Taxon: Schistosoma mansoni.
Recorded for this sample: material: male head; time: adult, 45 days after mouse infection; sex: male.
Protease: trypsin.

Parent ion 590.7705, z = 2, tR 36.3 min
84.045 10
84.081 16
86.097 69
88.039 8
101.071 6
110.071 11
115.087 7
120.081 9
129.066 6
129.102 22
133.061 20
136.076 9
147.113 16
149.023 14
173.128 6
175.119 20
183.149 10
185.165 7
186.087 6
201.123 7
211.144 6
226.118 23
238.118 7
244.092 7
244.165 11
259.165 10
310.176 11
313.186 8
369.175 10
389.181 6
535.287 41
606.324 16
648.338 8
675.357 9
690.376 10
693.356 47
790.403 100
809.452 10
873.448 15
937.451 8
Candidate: DQPQAM(+15.99)SM(+15.99)LK
Confidence: 0.60
Alternative assignments: something else - 0.40
Observed mass: 1179.526 Da
Fragment assignments: 147.113 -> y1; 937.451 -> y8; 244.092 -> b2; 129.102 -> y1-H2O; 648.338 -> y6-CH4SO; 873.448 -> y8-CH4SO; 88.039 -> a1; 84.045 -> immonium Q-NH3; 84.081 -> immonium K-NH3; 86.097 -> immonium L/I; 101.071 -> immonium Q